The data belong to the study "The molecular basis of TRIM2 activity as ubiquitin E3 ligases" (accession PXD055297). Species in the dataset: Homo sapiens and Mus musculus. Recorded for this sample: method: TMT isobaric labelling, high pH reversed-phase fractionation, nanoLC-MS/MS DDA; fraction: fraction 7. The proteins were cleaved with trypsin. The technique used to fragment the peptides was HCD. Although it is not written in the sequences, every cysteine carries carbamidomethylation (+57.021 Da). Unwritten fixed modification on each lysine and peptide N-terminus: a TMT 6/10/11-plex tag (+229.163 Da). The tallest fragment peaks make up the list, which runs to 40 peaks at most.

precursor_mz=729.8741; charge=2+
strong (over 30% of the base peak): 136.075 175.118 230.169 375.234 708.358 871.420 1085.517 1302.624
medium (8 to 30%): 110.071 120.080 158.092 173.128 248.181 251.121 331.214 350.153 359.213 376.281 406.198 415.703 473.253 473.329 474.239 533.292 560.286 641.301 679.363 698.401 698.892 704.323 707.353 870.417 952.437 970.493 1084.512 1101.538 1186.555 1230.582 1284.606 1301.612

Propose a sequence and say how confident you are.
1. ENSFYVDTVR, 0.99

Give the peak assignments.
- y1, 175.118
- tag ion, 230.169
- y3, 375.234
- imm. Y, 136.075
- b1, 359.213
- b3, 560.286
- b4, 707.353
- b5, 870.417
- b7, 1084.512
- a1, 331.214
- imm. F, 120.080
- a4, 679.363
- y1-NH3, 158.092
- b2, 473.253

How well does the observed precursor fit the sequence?
Error -1.2 ppm vs. calculated m/z 729.8750.

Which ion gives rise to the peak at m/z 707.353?
The peak at m/z 707.353 belongs to b4, i.e. the first 4 residues (ENSF), charge 1+.

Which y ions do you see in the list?
y1 and y3.